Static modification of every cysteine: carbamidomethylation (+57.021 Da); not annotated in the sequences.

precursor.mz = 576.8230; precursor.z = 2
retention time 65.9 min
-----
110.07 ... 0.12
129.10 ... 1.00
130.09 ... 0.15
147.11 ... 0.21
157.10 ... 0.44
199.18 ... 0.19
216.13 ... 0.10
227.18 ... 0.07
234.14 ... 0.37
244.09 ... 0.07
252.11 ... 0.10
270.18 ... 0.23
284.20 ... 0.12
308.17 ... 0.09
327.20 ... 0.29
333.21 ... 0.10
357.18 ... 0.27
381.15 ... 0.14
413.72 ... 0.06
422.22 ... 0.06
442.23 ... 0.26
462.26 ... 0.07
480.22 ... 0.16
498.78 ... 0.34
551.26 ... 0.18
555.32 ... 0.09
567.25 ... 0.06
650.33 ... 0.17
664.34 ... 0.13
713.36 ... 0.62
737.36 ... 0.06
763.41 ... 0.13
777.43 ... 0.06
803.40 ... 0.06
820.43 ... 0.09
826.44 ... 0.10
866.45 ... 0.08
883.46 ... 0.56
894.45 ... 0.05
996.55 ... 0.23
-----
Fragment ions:
147.11 → y1 +K
234.14 → y2 +S
333.21 → y3 +V
462.26 → y4 +E
713.36 → y6 +HN
357.18 → y6++
826.44 → y7 +I
413.72 → y7++
883.46 → y8 +G
442.23 → y8++
996.55 → y9 +L
498.78 → y9++
157.10 → b1 +(+43.01)-I
270.18 → b2 +L
327.20 → b3 +G
820.43 → b7
130.09 → y1-NH3
216.13 → y2-H2O
803.40 → b7-NH3
129.10 → a1
244.09 → internal-NE
252.11 → internal-HN
284.20 → internal-LGI
308.17 → internal-GIH
381.15 → internal-HNE
422.22 → internal-GIHN
480.22 → internal-HNEV
110.07 → imm H
Likeliest peptide: (+43.01)-ILGIHNEVSK
Match confidence: 0.99
Modifications: carbamylation on the N-terminus; Chemical formula: C50H85N15O16; Error: +1.4 ppm; Explained intensity: 83%; Cleavages seen: 8 of 9; Observed mass: 1151.631 Da

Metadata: The sample was sourced from Homo sapiens. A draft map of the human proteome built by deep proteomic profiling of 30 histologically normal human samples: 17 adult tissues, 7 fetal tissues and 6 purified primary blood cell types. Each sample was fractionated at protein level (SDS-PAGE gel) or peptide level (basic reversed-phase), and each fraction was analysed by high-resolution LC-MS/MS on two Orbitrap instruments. Sample conditions: clinical group: histologically normal; time: fetal; material: placenta; extract: basic reversed-phase peptide fractionation; method: basic reversed-phase fractionation, LTQ Orbitrap Elite; fraction: 21. Peptides were fragmented with HCD.